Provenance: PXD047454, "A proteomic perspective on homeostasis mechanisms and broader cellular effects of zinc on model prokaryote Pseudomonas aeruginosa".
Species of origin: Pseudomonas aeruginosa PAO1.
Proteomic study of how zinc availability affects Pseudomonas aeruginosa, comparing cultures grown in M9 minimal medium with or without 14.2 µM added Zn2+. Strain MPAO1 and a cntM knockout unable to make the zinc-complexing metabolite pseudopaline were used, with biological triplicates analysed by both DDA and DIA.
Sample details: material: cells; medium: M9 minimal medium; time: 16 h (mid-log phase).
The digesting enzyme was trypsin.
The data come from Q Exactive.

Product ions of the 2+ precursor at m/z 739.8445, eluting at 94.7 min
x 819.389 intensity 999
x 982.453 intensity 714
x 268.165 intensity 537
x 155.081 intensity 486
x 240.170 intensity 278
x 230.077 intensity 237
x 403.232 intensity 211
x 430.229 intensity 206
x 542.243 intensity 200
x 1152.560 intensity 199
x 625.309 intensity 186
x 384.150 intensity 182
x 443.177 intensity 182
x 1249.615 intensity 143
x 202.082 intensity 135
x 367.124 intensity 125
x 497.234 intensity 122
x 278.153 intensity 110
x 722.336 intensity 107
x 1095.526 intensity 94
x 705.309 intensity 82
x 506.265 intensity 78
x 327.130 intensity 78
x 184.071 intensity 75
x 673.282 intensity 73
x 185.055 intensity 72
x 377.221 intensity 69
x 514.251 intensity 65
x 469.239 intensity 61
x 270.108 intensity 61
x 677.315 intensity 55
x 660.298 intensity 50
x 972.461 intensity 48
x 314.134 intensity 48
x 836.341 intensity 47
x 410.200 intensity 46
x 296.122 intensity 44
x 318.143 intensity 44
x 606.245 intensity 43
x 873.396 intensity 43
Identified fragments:
y2: 278.153
y3: 377.221
y4: 506.265
y6: 722.336
y7: 819.389
y7++: 410.200
y8: 982.453
y10: 1152.560
y11: 1249.615
y11++: 625.309
b2: 230.077
b3: 327.130
b4: 384.150
b5: 497.234
b6: 660.298
y6-NH3: 705.309
b4-NH3: 367.124
a2: 202.082
a5: 469.239
int. PG: 155.081
int. PGI: 268.165
int. DPG: 270.108
int. PSE-H2O: 296.122
int. PSE: 314.134
int. PSEE: 443.177
int. PSEEV: 542.243
int. PSEEVM: 673.282
Plausible peptides:
* NDPGIYPSEEVMK, confident, 99%
Calculated monoisotopic mass: 1477.6759 Da | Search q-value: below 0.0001 | Species: Pseudomonas aeruginosa | Order not fixed by the main ion series: N1-D2, S8-E9, M12-K13